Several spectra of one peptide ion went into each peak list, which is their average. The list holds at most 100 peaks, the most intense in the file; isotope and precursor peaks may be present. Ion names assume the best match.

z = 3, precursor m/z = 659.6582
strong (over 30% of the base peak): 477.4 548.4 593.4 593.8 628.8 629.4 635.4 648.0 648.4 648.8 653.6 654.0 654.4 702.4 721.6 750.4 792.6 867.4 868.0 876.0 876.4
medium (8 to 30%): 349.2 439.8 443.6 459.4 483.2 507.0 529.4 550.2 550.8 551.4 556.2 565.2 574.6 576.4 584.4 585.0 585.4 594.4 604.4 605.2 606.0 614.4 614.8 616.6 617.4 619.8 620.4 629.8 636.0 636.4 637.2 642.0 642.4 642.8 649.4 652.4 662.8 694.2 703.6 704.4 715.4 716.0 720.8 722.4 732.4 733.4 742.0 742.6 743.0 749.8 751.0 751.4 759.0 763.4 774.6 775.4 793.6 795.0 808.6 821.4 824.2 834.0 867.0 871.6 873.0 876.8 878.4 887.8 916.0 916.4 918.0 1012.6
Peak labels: 349.2 is y3 | 477.4 is y4 | 548.4 is y5 | 635.4 is y6 | 750.4 is y7 | 821.4 is y8 | 439.8 is y9^2 | 593.4 is y12^2 | 628.8 is y13^2 | 702.4 is y14^2 | 759.0 is y15^2 | 876.0 is y17^2 | 721.6 is b6 | 792.6 is b7 | 1012.6 is b9 | 507.0 is b9^2 | 614.4 is b12^2 | 916.0 is b18^2 | 617.4 is y6-H2O | 732.4 is y7-H2O | 733.4 is y7-NH3 | 774.6 is b7-H2O | 654.0 is precursor-H2O^3 | 722.4 is b6 isotope | 775.4 is b7-H2O isotope | 793.6 is b7 isotope
Ranked matches:
#1 LLSFLFAGYSGADSAQDSK, 0.99
Modifications: none; Chemical formula: C89H133N21O30; Calculated mass: 1975.9527 Da; Backbone bonds with an ion: 14 of 18; Order not fixed by the main ion series: S3-F4, G8-Y9, D17-S18

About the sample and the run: The sample analysed here came from Danio rerio. Acquired with CID fragmentation. Low-resolution MS/MS; allow 0.5 m/z on fragment masses.